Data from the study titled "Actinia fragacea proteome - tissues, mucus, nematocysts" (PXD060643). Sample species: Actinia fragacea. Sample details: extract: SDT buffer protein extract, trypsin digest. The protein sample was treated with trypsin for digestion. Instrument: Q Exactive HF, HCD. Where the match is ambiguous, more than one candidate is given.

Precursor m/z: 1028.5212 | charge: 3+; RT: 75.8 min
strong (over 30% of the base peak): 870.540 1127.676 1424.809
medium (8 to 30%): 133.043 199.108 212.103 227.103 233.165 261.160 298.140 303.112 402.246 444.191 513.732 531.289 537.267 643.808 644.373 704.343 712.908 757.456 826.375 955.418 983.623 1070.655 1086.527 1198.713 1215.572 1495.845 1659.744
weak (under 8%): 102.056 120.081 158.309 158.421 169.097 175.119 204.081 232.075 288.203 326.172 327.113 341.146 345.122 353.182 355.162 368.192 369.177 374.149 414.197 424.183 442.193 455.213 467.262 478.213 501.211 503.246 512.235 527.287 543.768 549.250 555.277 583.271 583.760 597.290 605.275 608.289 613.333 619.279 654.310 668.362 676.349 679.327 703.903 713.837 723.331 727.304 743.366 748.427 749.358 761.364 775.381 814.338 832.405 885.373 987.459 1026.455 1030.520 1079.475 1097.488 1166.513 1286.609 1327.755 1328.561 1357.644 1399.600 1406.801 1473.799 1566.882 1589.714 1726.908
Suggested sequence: FLPSC(cam)VGPEVEAAC(cam)AAPEAGSIILLENLR - 99%
Modified residues: carbamidomethylation on C5 and carbamidomethylation on C14
Precursor mass error: -1.6 ppm
Bonds covered: 24 of 28
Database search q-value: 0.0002
Order not shown by the fragments: F1-L2, P3-C5, P8-E9
Fragment annotation:
mz,ion
1424.81,y(13)
870.54,y(7)
1127.68,y(10)
712.91,y(13)^2
757.46,y(6)
1198.71,y(11)
227.10,internal PE
531.29,y(4)
298.14,internal APE
644.37,y(5)
704.34,b(6)
133.04,imm C(cam)
303.11,internal AAC(cam)
983.62,y(8)
1495.85,y(14)
1070.66,y(9)
1659.74,b(16)
444.19,internal PSC(cam)V
402.25,y(3)
199.11,internal PE-CO
233.17,a(2)
1086.53,b(10)
261.16,b(2)
1215.57,b(11)
355.16,internal PEAG
1357.64,b(13)
1327.76,y(12)
232.08,internal AC(cam)
175.12,y(1)
761.36,b(7)
1286.61,b(12)
555.28,internal PEAGSI
987.46,b(9)
120.08,imm F
442.19,internal PEAGS
1406.80,y(13)-H2O
1566.88,y(15)
703.90,y(13)-H2O^2
605.28,b(5)
345.12,internal PSC(cam)
501.21,internal PSC(cam)VG
288.20,y(2)
748.43,y(14)^2
204.08,internal AC(cam)-CO
1726.91,y(16)
102.06,imm E
374.15,internal AAC(cam)A
369.18,internal AAPE
676.35,a(6)
327.11,internal PSC(cam)-H2O
326.17,internal PEV
455.21,internal PEVE
597.29,internal PEVEAA
169.10,internal AP